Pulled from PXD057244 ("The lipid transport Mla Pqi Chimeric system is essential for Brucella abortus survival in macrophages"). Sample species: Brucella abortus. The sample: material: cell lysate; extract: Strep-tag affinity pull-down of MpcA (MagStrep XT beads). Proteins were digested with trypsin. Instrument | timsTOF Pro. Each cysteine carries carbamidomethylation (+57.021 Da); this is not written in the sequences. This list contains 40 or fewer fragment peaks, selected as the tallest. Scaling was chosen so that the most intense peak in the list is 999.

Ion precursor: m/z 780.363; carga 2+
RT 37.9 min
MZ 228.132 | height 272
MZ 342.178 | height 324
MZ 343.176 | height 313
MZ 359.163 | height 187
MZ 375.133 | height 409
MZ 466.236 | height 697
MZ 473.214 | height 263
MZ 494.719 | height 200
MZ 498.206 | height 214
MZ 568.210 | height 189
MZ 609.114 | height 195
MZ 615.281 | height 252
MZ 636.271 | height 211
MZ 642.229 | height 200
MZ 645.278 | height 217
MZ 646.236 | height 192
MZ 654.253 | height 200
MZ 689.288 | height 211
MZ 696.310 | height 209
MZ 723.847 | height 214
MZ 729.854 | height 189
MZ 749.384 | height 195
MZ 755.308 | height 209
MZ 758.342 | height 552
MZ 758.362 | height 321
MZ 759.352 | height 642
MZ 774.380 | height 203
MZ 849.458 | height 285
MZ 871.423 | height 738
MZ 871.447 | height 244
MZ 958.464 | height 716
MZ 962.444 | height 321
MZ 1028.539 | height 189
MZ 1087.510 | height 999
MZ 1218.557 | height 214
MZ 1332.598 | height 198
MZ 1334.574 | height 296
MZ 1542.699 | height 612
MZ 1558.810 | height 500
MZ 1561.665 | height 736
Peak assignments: 466.236 (y4); 758.342 (y6); 871.423 (y7); 958.464 (y8); 1087.510 (y9); 1218.557 (y10); 1332.598 (y11); 228.132 (b2); 342.178 (b3); 473.214 (b4); 689.288 (b6); 375.133 (internal-NME)
Candidate sequences:
1. NLNMESIYEYGAR 99%
Elemental formula: C67H102N18O23S
Calculated mass: 1558.7086 Da
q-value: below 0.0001
Protein's organism: Brucella abortus
Observed mass: 1558.711 Da
Residues the ladder does not order: N1-L2, Y8-E9, Y10-R13